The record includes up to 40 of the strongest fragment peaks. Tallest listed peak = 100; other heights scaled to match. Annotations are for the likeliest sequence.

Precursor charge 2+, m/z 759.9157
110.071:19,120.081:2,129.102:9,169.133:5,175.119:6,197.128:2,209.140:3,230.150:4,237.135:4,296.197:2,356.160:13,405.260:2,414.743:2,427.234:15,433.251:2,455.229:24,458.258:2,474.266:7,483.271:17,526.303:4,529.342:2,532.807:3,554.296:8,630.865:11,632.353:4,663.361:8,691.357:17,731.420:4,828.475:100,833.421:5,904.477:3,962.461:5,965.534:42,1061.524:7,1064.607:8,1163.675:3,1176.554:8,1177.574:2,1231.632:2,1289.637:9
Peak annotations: 175.12 = y1 +R, 529.34 = y5, 632.35 = y6 +C, 731.42 = y7 +V, 828.48 = y8 +P, 414.74 = y8^2+, 965.53 = y9 +H, 483.27 = y9^2+, 1064.61 = y10 +V, 532.81 = y10^2+, 1163.68 = y11 +V, 630.87 = y12^2+ +P, 356.16 = b3 +(pyro)-QFP, 455.23 = b4 +V, 554.30 = b5 +V, 691.36 = b6 +H, 1061.52 = b10, 1231.63 = b12 +VA, 427.23 = a4, 526.30 = a5, 663.36 = a6, 169.13 = internal-PV-CO, 197.13 = internal-PV, 209.14 = internal-VH-CO, 237.14 = internal-VH, 296.20 = internal-PVV, 110.07 = Imm-H, 120.08 = Imm-F
Proposed sequence: (pyro)-QFPVVHPVCAVALR, probability 0.99
Mods: cyclisation to pyroglutamate on the N-terminus; Precursor mass error: -0.6 ppm; Bonds covered: 11 of 13; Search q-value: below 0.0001; Protein: Uncharacterized protein (Amuc_0362, B2UMZ5); Taxon: Akkermansia muciniphila; Order taken from the database: Q1-F2, V11-A12
Likely co-fragmented peptide: TKLDVEGILDEMR, charge 2, m/z 759.90; its peaks: 230.15 = b2, 458.26 = b4, 833.42 = y7, 962.46 = y8, 1176.55 = y10, 1289.64 = y11

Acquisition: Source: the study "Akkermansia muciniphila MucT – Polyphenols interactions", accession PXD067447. Species: Akkermansia muciniphila ATCC BAA-835. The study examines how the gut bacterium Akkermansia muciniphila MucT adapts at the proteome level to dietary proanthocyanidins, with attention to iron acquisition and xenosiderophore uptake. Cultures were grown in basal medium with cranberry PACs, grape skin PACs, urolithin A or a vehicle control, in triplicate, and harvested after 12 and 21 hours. Sample details: strain: MucT (ATCC BAA-835); material: cells; medium: basal medium; treatment: vehicle control; time: 21 h. Digestion of the proteins employed trypsin. Which instrument and fragmentation? Orbitrap Exploris 480 and HCD.